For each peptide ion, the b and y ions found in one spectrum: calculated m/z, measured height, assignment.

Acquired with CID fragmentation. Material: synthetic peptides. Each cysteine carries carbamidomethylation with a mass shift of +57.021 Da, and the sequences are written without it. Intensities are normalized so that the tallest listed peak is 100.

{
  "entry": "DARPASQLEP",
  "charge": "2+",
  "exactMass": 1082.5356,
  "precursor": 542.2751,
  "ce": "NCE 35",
  "mzs": [187.071,245.113,256.135,299.651,343.172,358.197,420.222,440.225,449.243,484.743,484.762,486.256,511.262,573.288,598.294,644.325,726.353,741.378,839.437,897.479,968.480,968.516],
  "intensities": [2,4,1,1,4,2,7,1,3,100,100,7,4,2,2,2,5,5,13,1,94,94],
  "assignment": ["b2","y2","b5^2","b6^2","b3","y3","b8^2","b4","y8^2","b9^2","y9^2","y4","b5","y5","b6","y6","b7","y7","b8","y8","b9","y9"]
}

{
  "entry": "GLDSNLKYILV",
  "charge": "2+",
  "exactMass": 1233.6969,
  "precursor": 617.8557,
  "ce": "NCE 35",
  "mzs": [231.170,286.140,318.210,344.254,364.701,373.172,374.752,431.773,446.232,475.289,487.215,502.774,507.318,559.316,589.345,600.299,635.413,728.394,748.497,862.540,891.457,949.572,1004.541,1064.599,1117.625],
  "intensities": [15,1,1,1,1,1,1,1,1,1,4,23,3,100,15,18,6,4,4,2,4,1,52,2,12],
  "assignment": ["y2","b3","y5^2","y3","b7^2","b4","y6^2","y7^2","b8^2","y8^2","b5","b9^2","y4","b10^2","y10^2","b6","y5","b7","y6","y7","b8","y8","b9","y9","b10"]
}

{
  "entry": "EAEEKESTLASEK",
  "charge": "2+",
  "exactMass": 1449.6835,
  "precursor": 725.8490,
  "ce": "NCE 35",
  "mzs": [276.155,330.130,363.187,368.198,402.175,434.225,459.172,496.767,509.240,544.759,547.309,561.288,587.267,588.275,625.809,648.356,652.796,661.328,735.388,803.342,864.431,904.389,992.526,1017.474,1088.511,1121.568,1175.543,1250.611,1304.585,1321.648],
  "intensities": [4,4,24,1,1,23,6,12,1,1,14,27,4,1,12,16,4,35,49,4,100,3,50,7,9,32,4,7,11,1],
  "assignment": ["y2","b3","y3","y7^2","b7^2","y4","b4","y9^2","b9^2","b10^2","y5","y10^2","b5","b11^2","y11^2","y6","b12^2","y12^2","y7","b7","y8","b8","y9","b9","b10","y10","b11","y11","b12","y12"]
}

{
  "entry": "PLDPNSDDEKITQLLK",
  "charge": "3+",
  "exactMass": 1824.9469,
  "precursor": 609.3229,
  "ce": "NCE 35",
  "mzs": [187.144,211.144,251.173,260.197,326.171,358.239,373.281,422.287,423.224,486.808,501.340,537.267,544.322,556.249,601.835,602.387,624.299,645.351,663.315,702.372,715.471,727.344,739.326,750.899,783.886,808.412,840.428,843.566,854.353,864.954,972.609,983.395,1087.636,1111.490,1202.663,1224.574,1289.695,1325.622,1403.738,1500.790],
  "intensities": [1,5,1,1,14,1,1,3,1,13,2,1,7,6,2,8,1,2,1,5,8,2,4,98,8,100,3,2,11,24,1,3,1,1,1,1,1,1,1,1],
  "assignment": ["y3^2","b2","y4^2","y2","b3","y6^2","y3","y7^2","b4","y8^2","y4","b5","y9^2","b10^2","y10^2","y5","b6","y11^2","b12^2","y12^2","y6","b13^2","b7","y13^2","b14^2","y14^2","b15^2","y7","b8","y15^2","y8","b9","y9","b10","y10","b11","y11","b12","y12","y13"]
}

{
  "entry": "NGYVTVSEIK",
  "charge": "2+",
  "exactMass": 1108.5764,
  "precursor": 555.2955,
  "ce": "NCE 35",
  "mzs": [172.072,260.197,288.174,335.135,338.697,388.232,389.239,434.203,469.763,476.271,498.274,535.251,575.340,634.320,676.388,721.352,775.456,850.394,938.519,963.478,995.541],
  "intensities": [2,3,1,56,1,1,7,22,3,17,2,5,12,3,58,2,100,2,11,4,2],
  "assignment": ["b2","y2","y5^2","b3","y6^2","y7^2","y3","b4","y8^2","y4","y9^2","b5","y5","b6","y6","b7","y7","b8","y8","b9","y9"]
}

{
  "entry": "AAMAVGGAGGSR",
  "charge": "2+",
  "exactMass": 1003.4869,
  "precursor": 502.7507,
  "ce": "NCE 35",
  "mzs": [143.081,175.119,262.151,274.122,281.141,319.172,345.159,366.193,376.194,431.714,444.228,447.231,467.232,558.270,561.274,629.308,660.342,686.329,731.379,743.350,830.383,862.420,933.457],
  "intensities": [1,2,3,7,1,8,18,1,28,19,63,8,4,5,100,21,33,7,16,5,4,3,1],
  "assignment": ["b2","y1","y2","b3","y7^2","y3","b4","y9^2","y4","y10^2","b5","y5","y11^2","b7","y7","b8","y8","b9","y9","b10","b11","y10","y11"]
}

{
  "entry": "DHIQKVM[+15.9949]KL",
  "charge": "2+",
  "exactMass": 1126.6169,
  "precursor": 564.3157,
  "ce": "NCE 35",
  "mzs": [253.093,260.197,361.203,366.177,381.731,407.232,434.721,438.273,494.236,498.768,506.802,622.331,634.396,721.399,762.454,868.435,875.538,996.530],
  "intensities": [33,6,1,22,1,6,1,1,6,58,100,4,8,5,14,10,21,1],
  "assignment": ["b2","y2","b6^2","b3","y6^2","y3","b7^2","y7^2","b4","b8^2","y8^2","b5","y5","b6","y6","b7","y7","b8"]
}

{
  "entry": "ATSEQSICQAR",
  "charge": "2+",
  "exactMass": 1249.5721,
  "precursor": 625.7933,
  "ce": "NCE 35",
  "mzs": [175.119,246.156,260.124,374.215,389.167,431.714,496.235,517.225,534.245,539.751,590.275,604.257,647.329,717.341,734.361,862.420,877.372,991.463,1005.431,1076.468,1078.495],
  "intensities": [1,9,1,21,7,3,4,19,100,40,8,12,23,18,54,31,10,6,6,13,8],
  "assignment": ["y1","y2","b3","y3","b4","y7^2","y8^2","b5","y4","y9^2","y10^2","b6","y5","b7","y6","y7","b8","y8","b9","b10","y9"]
}

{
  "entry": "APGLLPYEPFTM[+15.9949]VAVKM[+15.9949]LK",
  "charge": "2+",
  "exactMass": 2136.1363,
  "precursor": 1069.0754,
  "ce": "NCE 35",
  "mzs": [339.203,407.232,452.287,535.327,549.340,600.330,634.396,648.856,705.433,712.403,713.378,794.909,804.501,841.445,843.436,865.963,899.978,938.498,939.481,951.537,956.520,985.031,996.023,1033.557,1052.584,1085.567,1296.705,1333.650,1425.748,1432.718,1503.755,1588.811,1602.824,1685.864,1730.919,1798.948,1877.954,1912.032,1969.054,1991.038],
  "intensities": [3,6,17,3,1,1,6,6,5,5,5,4,7,21,51,3,27,8,5,5,8,31,26,8,9,1,49,2,9,4,10,3,11,100,5,6,1,1,1,1],
  "assignment": ["b4","y3","b5","y4","b6","y10^2","y5","y11^2","y6","b7","y12^2","y13^2","y7","b8","y14^2","b16^2","y15^2","b9","b17^2","y8","y16^2","y17^2","b18^2","y18^2","y9","b10","y11","b12","y12","b13","b14","y13","b15","y14","b16","y15","b17","y16","y17","b18"]
}

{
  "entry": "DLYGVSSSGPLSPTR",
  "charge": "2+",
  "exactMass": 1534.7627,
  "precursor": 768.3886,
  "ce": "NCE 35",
  "mzs": [229.118,276.167,364.208,373.219,392.182,407.725,449.203,451.241,460.251,494.757,544.291,548.271,572.801,573.336,635.304,654.333,670.388,710.875,722.336,727.410,809.368,814.442,866.389,901.474,963.442,988.506,1076.526,1087.574,1144.596,1163.558,1260.611,1307.659,1361.658],
  "intensities": [1,1,1,44,4,1,14,1,37,1,1,40,5,5,14,40,36,2,7,52,13,29,13,29,1,100,29,8,21,43,1,2,2],
  "assignment": ["b2","y2","y7^2","y3","b3","y8^2","b4","y9^2","y4","y10^2","y11^2","b5","y12^2","y5","b6","y13^2","y6","y14^2","b7","y7","b8","y8","b9","y9","b10","y10","b11","y11","y12","b12","b13","y13","b14"]
}